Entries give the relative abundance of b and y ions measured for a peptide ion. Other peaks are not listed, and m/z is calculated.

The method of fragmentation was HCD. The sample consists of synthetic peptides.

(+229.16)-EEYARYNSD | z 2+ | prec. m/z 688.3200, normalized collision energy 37
<peaks>
(134.045, 80) [y1],
(221.077, 425) [y2],
(335.120, 103) [y3],
(359.213, 643) [b1],
(439.732, 850) [b5^2],
(488.255, 976) [b2],
(498.183, 46) [y4],
(521.264, 92) [b6^2],
(578.285, 425) [b7^2],
(621.801, 494) [b8^2],
(651.319, 999) [b3],
(654.284, 126) [y5],
(722.356, 689) [b4],
(725.321, 195) [y6],
(878.457, 23) [b5],
(888.385, 436) [y7],
(1017.427, 436) [y8]
</peaks>

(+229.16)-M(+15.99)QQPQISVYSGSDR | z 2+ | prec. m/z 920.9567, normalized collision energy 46
<peaks>
(175.119, 999) [y1],
(290.146, 90) [y2],
(377.206, 120) [b1],
(434.199, 170) [y4],
(505.264, 70) [b2],
(521.231, 150) [y5],
(633.323, 130) [b3],
(684.295, 110) [y6],
(783.363, 90) [y7],
(858.434, 20) [b5],
(870.395, 150) [y8],
(983.479, 90) [y9],
(1111.538, 20) [y10],
(1208.591, 200) [y11],
(1336.649, 20) [y12],
(1464.708, 20) [y13]
</peaks>

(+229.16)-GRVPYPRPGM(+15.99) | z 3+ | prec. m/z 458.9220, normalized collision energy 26
<peaks>
(166.053, 207) [y1],
(222.150, 366) [b2^2],
(271.684, 171) [b3^2],
(287.144, 61) [y5^2],
(320.127, 219) [y3],
(401.742, 292) [b5^2],
(528.319, 219) [b7^2],
(573.281, 999) [y5],
(605.356, 256) [b9^2],
(736.345, 61) [y6],
(833.397, 329) [y7]
</peaks>

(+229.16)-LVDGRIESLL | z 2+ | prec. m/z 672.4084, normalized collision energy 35
<peaks>
(245.186, 110) [y2],
(343.254, 450) [b1],
(385.740, 220) [b5^2],
(442.323, 110) [b2],
(506.803, 390) [b7^2],
(550.319, 290) [b8^2],
(557.350, 999) [b3],
(606.861, 340) [b9^2],
(614.371, 60) [b4],
(787.467, 919) [y7],
(902.494, 190) [y8],
(1001.563, 240) [y9]
</peaks>